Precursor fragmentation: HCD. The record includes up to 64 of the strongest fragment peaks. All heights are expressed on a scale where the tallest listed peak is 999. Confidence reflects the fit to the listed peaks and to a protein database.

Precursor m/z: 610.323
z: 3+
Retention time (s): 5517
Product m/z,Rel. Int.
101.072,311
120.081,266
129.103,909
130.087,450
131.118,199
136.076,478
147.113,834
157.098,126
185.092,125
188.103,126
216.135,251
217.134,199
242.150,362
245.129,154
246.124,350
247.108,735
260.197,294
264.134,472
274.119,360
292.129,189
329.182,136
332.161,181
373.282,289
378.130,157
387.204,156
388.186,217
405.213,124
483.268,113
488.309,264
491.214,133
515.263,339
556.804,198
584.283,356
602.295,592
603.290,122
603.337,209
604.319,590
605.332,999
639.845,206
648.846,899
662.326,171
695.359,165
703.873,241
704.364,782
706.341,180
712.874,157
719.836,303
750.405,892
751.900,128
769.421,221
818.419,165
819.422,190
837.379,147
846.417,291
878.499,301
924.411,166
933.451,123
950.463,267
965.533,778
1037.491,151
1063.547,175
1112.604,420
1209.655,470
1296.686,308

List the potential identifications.
QYLQSPFSKFDDLLK
Confidence in the match: 99%

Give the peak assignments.
605.332: y_10^2, 129.103: y_1-H2O, 648.846: y_11^2, 750.405: y_6, 147.113: y_1, 704.364: y_12-NH3^2, 965.533: y_8, 602.295: b_5-H2O, 604.319: parent-H2O^3, 136.076: imm Y, 264.134: a_2, 1209.655: y_10, 130.087: y_1-NH3, 1112.604: y_9, 242.150: int(LQ), 274.119: b_2-H2O, 515.263: b_4-H2O, 101.072: a_1, 1296.686: y_11, 719.836: b_12-H2O^2, 878.499: y_7, 260.197: y_2, 846.417: b_7-H2O, 373.282: y_3, 120.081: imm F, 488.309: y_4, 216.135: int(SK), 703.873: y_12-H2O^2, 769.421: y_13^2, 388.186: b_3-NH3, 603.337: y_5, 639.845: y_11-H2O^2, 217.134: int(PF-CO), 556.804: y_9^2, 292.129: b_2, 332.161: int(SPF), 662.326: b_11-H2O^2, 712.874: y_12^2, 378.130: int(FDD), 387.204: b_3-H2O, 245.129: int(PF), 329.182: int(LQS), 491.214: int(FDDL), 157.098: int(SP-CO), 185.092: int(SP), 405.213: b_3, 933.451: b_8-H2O, 483.268: y_8^2

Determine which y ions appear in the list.
y1, y2, y3, y4, y5, y6, y7, y8, y9, y10, y11, y12 and y13.

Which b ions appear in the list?
b2 and b3.

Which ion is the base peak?
The annotation at m/z 605.332 is y_10^2, which stands for the last 10 residues (PFSKFDDLLK), charge 2+.